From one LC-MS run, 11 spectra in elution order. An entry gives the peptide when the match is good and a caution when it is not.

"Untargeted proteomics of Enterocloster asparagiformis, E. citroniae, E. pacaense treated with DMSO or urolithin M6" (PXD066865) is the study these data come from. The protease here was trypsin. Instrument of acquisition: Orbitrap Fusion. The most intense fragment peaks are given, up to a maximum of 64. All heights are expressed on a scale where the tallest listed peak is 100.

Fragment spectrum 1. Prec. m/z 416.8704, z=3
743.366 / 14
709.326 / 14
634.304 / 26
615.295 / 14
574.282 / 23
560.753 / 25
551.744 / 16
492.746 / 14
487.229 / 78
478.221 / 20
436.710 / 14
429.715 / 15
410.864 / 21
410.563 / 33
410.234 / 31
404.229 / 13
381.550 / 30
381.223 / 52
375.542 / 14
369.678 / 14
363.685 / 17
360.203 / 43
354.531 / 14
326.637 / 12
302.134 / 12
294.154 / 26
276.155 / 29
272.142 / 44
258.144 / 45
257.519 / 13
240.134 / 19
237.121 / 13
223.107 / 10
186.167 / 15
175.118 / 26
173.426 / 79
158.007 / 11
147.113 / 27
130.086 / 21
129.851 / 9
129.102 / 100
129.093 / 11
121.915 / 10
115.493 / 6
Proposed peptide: KM(+15.99)TM(+15.99)KSFSEK (confidence 0.35) or anything else (confidence 0.65)
Ion assignments:
ion	m/z
y1	147.113
y2	276.155
y7²⁺	436.710
y9²⁺	560.753
b8²⁺	487.229
b9²⁺	551.744
y1-H2O	129.102
y1-NH3	130.086
y2-H2O	258.144
b5-H2O	634.304
b8-H2O²⁺	478.221
p-H2O³⁺	410.864

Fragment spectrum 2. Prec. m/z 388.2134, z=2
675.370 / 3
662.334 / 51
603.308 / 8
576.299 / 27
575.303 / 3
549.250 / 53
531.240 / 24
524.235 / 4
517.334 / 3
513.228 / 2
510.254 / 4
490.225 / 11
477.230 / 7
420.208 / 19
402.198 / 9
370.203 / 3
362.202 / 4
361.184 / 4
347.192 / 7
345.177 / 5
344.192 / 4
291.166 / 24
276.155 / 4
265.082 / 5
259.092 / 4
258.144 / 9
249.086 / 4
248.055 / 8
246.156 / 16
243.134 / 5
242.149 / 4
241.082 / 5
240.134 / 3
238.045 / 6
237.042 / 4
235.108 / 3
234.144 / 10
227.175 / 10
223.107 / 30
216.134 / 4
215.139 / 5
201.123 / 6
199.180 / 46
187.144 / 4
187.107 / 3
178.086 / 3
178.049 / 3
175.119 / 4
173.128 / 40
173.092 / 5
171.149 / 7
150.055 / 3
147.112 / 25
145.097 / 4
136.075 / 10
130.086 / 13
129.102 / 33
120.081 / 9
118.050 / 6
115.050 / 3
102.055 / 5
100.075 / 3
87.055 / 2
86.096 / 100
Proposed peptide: ILEEGSK (confidence 0.98)
Ion assignments:
ion	m/z
y1	147.112
y2	234.144
y3	291.166
y4	420.208
y5	549.250
y6	662.334
b2	227.175
y1-H2O	129.102
y1-NH3	130.086
y2-H2O	216.134
y4-H2O	402.198
y5-H2O	531.240
a2	199.180
int(LE-CO)	215.139
int(EE-H2O)	241.082
int(LE)	243.134
int(EE)	259.092
imm. L/I	86.096
imm. E	102.055

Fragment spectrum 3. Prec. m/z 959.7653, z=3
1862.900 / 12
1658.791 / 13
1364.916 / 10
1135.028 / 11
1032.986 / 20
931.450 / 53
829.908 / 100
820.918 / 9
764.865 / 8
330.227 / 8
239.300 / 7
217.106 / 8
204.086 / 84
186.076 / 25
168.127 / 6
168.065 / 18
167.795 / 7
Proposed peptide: unknown

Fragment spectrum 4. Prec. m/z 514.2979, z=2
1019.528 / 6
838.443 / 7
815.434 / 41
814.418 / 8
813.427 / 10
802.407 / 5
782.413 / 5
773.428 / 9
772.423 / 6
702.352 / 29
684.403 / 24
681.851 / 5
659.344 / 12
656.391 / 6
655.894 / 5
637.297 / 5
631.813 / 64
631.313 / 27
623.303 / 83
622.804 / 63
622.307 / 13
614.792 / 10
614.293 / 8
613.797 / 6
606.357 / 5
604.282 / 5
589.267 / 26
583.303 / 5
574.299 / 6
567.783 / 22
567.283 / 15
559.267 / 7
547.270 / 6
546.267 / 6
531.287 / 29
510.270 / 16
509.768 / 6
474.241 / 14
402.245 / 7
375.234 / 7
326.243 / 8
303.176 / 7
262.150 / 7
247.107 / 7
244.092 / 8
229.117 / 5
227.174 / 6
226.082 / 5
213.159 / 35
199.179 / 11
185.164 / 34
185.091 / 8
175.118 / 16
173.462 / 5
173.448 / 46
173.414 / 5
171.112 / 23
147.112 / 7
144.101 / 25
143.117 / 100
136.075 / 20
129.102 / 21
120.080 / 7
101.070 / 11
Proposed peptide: IVIIDGQGGR (confidence 0.85) or anything else (confidence 0.15)
Ion assignments:
ion	m/z
y1	175.118
y5	474.241
y6	589.267
y7	702.352
y8	815.434
b2	213.159
b3	326.243
a2	185.164
imm. Q	101.070

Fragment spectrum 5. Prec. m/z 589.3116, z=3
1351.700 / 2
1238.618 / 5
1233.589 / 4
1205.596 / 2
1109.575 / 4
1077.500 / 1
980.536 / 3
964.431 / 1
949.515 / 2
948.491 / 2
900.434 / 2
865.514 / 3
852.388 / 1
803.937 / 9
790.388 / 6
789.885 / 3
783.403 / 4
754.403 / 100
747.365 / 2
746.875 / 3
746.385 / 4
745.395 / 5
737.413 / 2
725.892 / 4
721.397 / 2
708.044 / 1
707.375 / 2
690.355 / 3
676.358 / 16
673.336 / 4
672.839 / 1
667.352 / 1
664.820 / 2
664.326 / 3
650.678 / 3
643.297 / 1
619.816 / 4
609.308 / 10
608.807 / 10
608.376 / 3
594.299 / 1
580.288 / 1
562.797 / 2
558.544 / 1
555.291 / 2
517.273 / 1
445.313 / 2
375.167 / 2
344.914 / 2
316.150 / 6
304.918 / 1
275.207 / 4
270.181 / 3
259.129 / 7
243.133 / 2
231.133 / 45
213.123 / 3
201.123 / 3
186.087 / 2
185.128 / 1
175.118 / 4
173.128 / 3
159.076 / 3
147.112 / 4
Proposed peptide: unidentified

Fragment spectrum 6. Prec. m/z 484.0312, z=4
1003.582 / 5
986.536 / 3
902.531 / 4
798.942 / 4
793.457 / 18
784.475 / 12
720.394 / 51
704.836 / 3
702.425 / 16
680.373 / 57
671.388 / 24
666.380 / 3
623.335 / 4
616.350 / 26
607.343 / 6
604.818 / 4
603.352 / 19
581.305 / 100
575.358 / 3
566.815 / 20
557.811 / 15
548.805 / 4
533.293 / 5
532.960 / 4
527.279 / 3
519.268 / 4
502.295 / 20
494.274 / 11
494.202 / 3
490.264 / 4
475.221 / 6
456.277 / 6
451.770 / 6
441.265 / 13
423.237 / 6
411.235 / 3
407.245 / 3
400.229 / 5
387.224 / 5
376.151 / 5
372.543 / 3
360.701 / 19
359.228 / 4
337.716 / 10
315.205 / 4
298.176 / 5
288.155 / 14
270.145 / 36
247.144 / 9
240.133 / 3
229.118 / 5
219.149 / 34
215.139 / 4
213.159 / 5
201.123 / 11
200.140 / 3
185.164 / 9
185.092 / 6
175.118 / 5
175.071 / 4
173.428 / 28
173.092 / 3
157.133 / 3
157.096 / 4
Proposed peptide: no reliable match

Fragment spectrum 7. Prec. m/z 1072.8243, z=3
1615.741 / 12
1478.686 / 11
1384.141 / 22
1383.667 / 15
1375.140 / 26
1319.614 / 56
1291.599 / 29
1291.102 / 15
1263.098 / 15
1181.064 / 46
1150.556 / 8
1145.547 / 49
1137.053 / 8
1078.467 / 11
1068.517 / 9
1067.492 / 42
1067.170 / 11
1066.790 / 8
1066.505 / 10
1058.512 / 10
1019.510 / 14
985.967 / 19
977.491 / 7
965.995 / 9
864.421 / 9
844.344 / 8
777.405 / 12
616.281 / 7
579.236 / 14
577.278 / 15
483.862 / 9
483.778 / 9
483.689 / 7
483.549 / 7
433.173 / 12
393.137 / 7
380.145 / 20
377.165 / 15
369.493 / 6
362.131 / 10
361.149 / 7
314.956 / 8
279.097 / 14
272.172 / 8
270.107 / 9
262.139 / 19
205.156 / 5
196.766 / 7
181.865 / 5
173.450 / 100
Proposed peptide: none found

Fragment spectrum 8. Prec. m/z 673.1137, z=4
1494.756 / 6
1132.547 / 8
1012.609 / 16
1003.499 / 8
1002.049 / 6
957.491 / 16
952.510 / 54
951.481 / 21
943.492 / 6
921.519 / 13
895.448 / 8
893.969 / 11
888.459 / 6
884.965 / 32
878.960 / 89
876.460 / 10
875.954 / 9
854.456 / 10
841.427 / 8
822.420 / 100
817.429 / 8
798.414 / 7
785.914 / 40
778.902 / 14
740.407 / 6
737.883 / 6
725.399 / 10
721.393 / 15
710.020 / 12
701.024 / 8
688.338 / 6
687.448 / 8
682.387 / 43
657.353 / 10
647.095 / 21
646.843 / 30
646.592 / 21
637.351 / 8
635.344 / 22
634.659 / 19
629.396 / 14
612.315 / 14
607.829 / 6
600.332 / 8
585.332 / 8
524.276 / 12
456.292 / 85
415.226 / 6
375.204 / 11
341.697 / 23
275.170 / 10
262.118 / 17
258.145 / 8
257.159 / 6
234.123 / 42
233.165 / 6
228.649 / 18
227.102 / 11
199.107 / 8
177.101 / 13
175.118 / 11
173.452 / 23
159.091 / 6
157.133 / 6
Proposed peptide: GFTFINKLPTPAEIREQFPLDQK (confidence 0.60) or anything else (confidence 0.40)
Ion assignments:
ion	m/z
y2	275.170
y5	600.332
y10²⁺	637.351
y13²⁺	785.914
y13³⁺	524.276
y15²⁺	884.965
b8	921.519
y2-H2O	257.159
y2-NH3	258.145
y15-H2O²⁺	875.954
y15-NH3²⁺	876.460
b12-H2O²⁺	635.344
a2	177.101

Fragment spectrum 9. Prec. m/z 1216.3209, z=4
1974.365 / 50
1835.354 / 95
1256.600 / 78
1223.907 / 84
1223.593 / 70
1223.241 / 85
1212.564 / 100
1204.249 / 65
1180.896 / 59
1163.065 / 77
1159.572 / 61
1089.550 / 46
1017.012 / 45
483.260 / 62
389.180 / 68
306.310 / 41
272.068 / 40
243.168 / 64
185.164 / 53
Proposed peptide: unassigned

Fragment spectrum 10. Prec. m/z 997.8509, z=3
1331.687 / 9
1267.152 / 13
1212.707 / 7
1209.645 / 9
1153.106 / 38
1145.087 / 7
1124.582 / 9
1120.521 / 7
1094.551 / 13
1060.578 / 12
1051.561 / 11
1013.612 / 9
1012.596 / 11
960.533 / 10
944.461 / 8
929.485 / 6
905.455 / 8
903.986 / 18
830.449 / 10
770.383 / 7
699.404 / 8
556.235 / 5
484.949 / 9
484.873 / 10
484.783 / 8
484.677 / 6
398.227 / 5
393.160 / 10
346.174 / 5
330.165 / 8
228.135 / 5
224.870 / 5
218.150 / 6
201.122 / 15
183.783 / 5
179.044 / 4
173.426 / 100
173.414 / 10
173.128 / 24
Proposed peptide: no peptide assigned

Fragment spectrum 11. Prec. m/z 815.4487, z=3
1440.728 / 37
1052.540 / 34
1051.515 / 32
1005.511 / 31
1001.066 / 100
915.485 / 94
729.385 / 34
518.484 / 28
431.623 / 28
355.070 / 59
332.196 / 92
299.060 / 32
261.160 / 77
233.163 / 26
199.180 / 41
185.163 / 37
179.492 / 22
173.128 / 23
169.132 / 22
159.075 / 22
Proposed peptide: no reliable match